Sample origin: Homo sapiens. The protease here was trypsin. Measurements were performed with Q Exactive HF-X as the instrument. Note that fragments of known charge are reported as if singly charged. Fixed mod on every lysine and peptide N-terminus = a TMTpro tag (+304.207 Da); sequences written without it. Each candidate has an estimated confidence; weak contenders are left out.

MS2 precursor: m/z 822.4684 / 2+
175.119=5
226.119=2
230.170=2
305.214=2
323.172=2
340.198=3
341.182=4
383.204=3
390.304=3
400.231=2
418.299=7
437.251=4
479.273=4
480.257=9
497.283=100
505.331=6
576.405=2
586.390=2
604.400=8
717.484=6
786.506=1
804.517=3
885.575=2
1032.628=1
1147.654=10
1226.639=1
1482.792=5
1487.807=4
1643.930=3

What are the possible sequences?
LSVISVEDPPQR
Match confidence: secure, 99%

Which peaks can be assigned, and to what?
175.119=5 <y1>
226.119=2 <PQ internal>
230.170=2 <n/a>
305.214=2 <cleaved tag>
323.172=2 <PPQ internal>
340.198=3 <n/a>
341.182=4 <n/a>
383.204=3 <y3-NH3>
390.304=3 <a1>
400.231=2 <y3>
418.299=7 <b1>
437.251=4 <n/a>
479.273=4 <y4-H2O>
480.257=9 <y4-NH3>
497.283=100 <y4>
505.331=6 <b2>
576.405=2 <a3>
586.390=2 <b3-H2O>
604.400=8 <b3>
717.484=6 <b4>
786.506=1 <b5-H2O>
804.517=3 <b5>
885.575=2 <b6-H2O>
1032.628=1 <b7>
1147.654=10 <b8>
1226.639=1 <y11>
1482.792=5 <n/a>
1487.807=4 <n/a>
1643.930=3 <p>